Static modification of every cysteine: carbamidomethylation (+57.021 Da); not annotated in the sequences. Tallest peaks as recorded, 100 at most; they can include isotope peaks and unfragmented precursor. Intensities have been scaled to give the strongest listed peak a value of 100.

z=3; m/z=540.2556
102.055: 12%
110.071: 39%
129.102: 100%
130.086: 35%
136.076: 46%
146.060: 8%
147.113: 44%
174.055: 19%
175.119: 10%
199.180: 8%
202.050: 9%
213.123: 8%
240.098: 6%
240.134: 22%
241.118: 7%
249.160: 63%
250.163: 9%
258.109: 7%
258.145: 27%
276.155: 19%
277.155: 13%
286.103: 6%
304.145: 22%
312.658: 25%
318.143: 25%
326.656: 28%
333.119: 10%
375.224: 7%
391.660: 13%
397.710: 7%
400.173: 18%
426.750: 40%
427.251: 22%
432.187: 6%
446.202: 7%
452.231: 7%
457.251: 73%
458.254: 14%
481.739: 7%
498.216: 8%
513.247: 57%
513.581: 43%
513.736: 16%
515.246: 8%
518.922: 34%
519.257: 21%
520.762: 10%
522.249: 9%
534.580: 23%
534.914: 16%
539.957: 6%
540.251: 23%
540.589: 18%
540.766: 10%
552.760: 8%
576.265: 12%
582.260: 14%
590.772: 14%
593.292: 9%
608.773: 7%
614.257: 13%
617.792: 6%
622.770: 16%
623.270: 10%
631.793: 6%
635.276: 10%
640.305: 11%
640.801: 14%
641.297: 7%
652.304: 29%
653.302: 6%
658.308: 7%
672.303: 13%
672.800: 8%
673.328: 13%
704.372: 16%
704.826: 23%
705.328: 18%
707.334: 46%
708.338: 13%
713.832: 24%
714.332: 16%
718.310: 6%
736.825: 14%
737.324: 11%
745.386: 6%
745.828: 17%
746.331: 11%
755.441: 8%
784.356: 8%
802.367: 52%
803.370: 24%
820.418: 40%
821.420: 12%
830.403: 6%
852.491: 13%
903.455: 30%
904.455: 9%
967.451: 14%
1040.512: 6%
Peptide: KEQEHM[Oxidation]INW[Dioxidation]VEK, probability 0.90
Chemical formula: C69H107N19O24S
Calculated monoisotopic mass: 1617.7457 Da
Share of listed intensity explained: 54%
Backbone bonds with an ion: 10 of 11
Source protein: ATP synthase peripheral stalk subunit b, mitochondrial (ATP5PB, P24539)
Position in protein: 210-221
Organism: Homo sapiens
Neutral mass: 1617.745 Da
Order not shown by the fragments: Q3-E4
What each peak is:
147.113 y1
276.155 y2
375.224 y3
593.292 y4
707.334 y5
820.418 y6
967.451 y7
552.760 y8++
745.828 y11++
258.145 b2
515.246 b4
652.304 b5
326.656 b5++
400.173 b6++
513.736 b8++
622.770 b9++
672.303 b10++
736.825 b11++
129.102 y1-H2O
130.086 y1-NH3
576.265 y4-NH3
903.455 y7-CH4SO
1040.512 y8-CH4SO
520.762 y8-CH4SO++
608.773 y9-NH3++
713.832 y11-CH4SO++
240.134 b2-H2O
241.118 b2-NH3
498.216 b4-NH3
635.276 b5-NH3
318.143 b5-NH3++
391.660 b6-NH3++
614.257 b9-NH3++
518.922 parent-CH4SO+++
534.580 parent-NH3+++
540.251 parent+++
432.187 int(NW[Dioxidation]V)
446.202 int(INW[Dioxidation])
102.055 imm E
110.071 imm H
519.257 parent-CH4SO+++ 13C
534.914 parent-NH3+++ 13C
540.589 parent+++ 13C
623.270 b9++ 13C
653.302 b5 13C
672.800 b10++ 13C
708.338 y5 13C
714.332 y11-CH4SO++ 13C
737.324 b11++ 13C
746.331 y11++ 13C
821.420 y6 13C
904.455 y7-CH4SO 13C

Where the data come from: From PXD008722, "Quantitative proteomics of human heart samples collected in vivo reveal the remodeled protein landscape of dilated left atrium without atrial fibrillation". The sample comes from Homo sapiens. Conditions of this sample: material: right atrium biopsy; clinical group: mitral valve regurgitation; fraction: 2. Digestion protease: trypsin. Tandem mass spectra were obtained on Q Exactive by means of HCD fragmentation.